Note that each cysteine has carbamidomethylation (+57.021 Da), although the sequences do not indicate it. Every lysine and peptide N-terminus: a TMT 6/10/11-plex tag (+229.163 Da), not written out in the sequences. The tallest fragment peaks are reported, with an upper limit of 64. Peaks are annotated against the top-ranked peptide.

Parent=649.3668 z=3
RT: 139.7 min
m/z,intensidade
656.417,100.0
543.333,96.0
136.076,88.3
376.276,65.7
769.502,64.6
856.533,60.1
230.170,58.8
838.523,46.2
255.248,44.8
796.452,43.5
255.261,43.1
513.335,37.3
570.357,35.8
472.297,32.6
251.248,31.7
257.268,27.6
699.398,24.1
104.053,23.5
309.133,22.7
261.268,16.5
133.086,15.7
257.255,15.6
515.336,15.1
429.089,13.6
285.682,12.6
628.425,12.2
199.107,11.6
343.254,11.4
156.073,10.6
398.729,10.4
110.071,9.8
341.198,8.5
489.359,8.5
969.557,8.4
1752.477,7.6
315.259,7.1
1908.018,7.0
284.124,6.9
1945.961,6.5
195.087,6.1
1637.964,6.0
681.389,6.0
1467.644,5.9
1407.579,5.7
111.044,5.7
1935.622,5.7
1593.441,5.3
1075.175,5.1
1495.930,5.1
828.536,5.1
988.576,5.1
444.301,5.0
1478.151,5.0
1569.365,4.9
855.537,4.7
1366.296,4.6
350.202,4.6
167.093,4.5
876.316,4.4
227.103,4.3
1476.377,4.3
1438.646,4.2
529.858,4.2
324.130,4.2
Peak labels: 376.276 is y1 +K; 513.335 is y2 +H; 570.357 is y3 +G; 285.682 is y3^2+; 699.398 is y4 +E; 350.202 is y4^2+; 796.452 is y5 +P; 398.729 is y5^2+; 343.254 is b1 +I; 472.297 is b2 +E; 543.333 is b3 +A; 656.417 is b4 +I; 769.502 is b5 +L; 856.533 is b6 +S; 681.389 is y4-H2O; 341.198 is y4-H2O^2+; 838.523 is b6-H2O; 969.557 is b7-H2O; 315.259 is a1; 444.301 is a2; 515.336 is a3; 628.425 is a4; 828.536 is a6; 167.093 is int GH-CO; 195.087 is int GH; 199.107 is int PE-CO; 227.103 is int PE; 284.124 is int PEG; 324.130 is int EGH; 104.053 is M immonium; 110.071 is H immonium; 136.076 is Y immonium; 230.170 is cleaved tag
Rank 1: IEAILSMYPEGHK
How sure: 99%
Mods: only the fixed ones
Monoisotopic mass: 1945.0749 Da
Precursor mass error: +1.9 ppm
Intensity explained: 72%
Bonds covered: 11 of 12
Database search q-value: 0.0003
Residues the ladder does not order: M7-Y8

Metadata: The sample derives from Cyprinodon variegatus. Sample details: run type: fraction series; material: liver; sex: male; TMT mix: 5 ethinyl estradiol 100 ng/L pools and 5 solvent control (DMSO) pools; time: 7 days exposure. Proteolysis was carried out with trypsin. Tandem mass spectra were obtained on LTQ Orbitrap Elite.